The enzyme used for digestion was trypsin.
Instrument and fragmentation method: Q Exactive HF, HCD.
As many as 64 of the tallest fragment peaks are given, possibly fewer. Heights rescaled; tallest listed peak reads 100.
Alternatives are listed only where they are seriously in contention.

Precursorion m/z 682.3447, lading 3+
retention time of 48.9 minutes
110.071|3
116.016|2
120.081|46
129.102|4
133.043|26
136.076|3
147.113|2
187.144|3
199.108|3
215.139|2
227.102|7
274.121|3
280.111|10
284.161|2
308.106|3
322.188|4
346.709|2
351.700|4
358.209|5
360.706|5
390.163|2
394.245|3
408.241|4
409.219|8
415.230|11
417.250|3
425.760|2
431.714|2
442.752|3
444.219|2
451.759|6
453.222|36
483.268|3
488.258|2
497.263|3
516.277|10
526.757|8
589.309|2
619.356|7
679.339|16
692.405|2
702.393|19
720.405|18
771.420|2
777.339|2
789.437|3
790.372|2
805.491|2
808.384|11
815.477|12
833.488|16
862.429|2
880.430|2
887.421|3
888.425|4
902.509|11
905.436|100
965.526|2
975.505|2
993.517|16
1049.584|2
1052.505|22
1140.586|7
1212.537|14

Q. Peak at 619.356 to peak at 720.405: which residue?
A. Gap 101.049: threonine (T), residue mass 101.048.

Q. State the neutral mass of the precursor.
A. The neutral mass is 2044.012 Da, from (m/z − 1.00728) × 3.

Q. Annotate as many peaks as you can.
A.
y(1) +K 147.11
y(3) +PN 358.21
y(4) +G 415.23
y(5) +T 516.28
y(6) +Y 679.34
y(7) +E 808.38
y(8) +P 905.44
y(8)(2+) 453.22
y(9) +F 1052.51
y(9)(2+) 526.76
y(10) +C(+57.02) 1212.54
y(15)(2+) 862.43
b(3) +IAH 322.19
b(4) +S 409.22
b(6) +PL 619.36
b(7) +T 720.41
b(7)(2+) 360.71
b(8) +I 833.49
b(8)(2+) 417.25
b(9) +C(+57.02) 993.52
b(9)(2+) 497.26
b(10) +F 1140.59
y(1)-H2O 129.10
y(7)-H2O 790.37
y(8)-H2O 887.42
y(8)-H2O(2+) 444.22
b(5)-H2O 488.26
b(7)-H2O 702.39
b(7)-H2O(2+) 351.70
b(8)-H2O 815.48
b(8)-H2O(2+) 408.24
b(9)-H2O 975.51
a(7) 692.41
a(8) 805.49
a(9) 965.53
internal LT-CO 187.14
internal PE-CO 199.11
internal LT 215.14
internal PE 227.10
internal IC(+57.02) 274.12
internal C(+57.02)F-CO 280.11
internal C(+57.02)F 308.11
internal PEY 390.16
immonium H 110.07
immonium F 120.08
immonium C(cam) 133.04
immonium Y 136.08

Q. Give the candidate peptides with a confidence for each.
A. IAHSPLTIC(+57.02)FPEYTGPNK [confident, 99%]

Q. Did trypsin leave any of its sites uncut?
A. No, none.

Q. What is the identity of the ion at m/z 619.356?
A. What appears at m/z 619.356 is b(6), namely the first 6 residues (IAHSPL), charge 1+.

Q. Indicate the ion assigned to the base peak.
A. The peak at m/z 905.436 comes from y(8), that is, the last 8 residues (PEYTGPNK), charge 1+.

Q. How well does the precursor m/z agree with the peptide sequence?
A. Calculated m/z: 682.3435; error: +1.7 ppm.